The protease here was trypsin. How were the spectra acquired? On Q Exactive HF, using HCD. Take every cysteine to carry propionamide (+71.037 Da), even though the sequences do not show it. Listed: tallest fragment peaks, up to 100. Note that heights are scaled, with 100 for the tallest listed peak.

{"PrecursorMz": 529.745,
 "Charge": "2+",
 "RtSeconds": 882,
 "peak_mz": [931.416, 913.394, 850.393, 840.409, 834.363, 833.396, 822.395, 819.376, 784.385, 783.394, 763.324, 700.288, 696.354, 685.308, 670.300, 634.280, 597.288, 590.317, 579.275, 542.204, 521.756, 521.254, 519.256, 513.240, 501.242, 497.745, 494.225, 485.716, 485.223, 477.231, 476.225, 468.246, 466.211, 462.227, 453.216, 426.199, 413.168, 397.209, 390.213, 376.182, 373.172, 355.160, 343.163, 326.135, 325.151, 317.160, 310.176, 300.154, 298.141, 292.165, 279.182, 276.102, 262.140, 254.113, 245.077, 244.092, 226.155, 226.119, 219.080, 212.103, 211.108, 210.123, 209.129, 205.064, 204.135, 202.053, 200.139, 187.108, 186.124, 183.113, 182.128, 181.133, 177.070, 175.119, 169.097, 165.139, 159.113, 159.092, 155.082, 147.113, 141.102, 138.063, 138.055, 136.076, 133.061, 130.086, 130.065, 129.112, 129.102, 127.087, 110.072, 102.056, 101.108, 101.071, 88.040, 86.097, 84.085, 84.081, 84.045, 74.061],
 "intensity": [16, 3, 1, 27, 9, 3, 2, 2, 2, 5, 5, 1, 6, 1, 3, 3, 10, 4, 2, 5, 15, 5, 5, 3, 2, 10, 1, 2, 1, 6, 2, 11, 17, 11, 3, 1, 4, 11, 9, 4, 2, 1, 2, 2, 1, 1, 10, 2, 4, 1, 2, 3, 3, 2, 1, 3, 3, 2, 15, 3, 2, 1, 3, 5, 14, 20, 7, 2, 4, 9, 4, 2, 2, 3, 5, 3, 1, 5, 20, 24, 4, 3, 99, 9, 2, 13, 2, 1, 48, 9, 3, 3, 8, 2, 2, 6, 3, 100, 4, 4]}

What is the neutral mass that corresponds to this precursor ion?
1057.475 Da. Working: subtract the proton mass 1.00728 from the m/z, then multiply by 2.

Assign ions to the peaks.
84.081: imm K-NH3 | 129.102: y1-H2O | 840.409: y8 | 147.113: y1 | 155.082: b2-CH4SO | 219.080: b2 | 130.086: y1-NH3 | 462.227: y9-CH4SO^2+ | 397.209: y3 | 468.246: y4 | 310.176: y2 | 497.745: precursor-CH4SO^2+ | 597.288: y5 | 136.076: imm Y | 101.108: imm K | 696.354: y6 | 783.394: y7 | 84.045: imm E-H2O | 212.103: b3-CH4SO | 102.056: imm E | 276.102: b3 | 373.172: int. GSVE | 485.716: y9-NH3^2+ | 822.395: y8-H2O | 300.154: int. VEA | 579.275: y5-H2O | 494.225: y9^2+ | 292.165: y2-H2O | 485.223: y9-H2O^2+

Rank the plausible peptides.
AM[Oxidation]GSVEASYK [0.99]

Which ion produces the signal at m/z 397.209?
What appears at m/z 397.209 is y3, namely the last 3 residues (SYK), charge 1+.

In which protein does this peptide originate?
Isoform M1 of Pyruvate kinase PKM (PKM, P14618-2), residues 413 to 422.

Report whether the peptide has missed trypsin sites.
Count: 0.

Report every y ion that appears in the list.
y1, y2, y3, y4, y5, y6, y7, y8 and y9.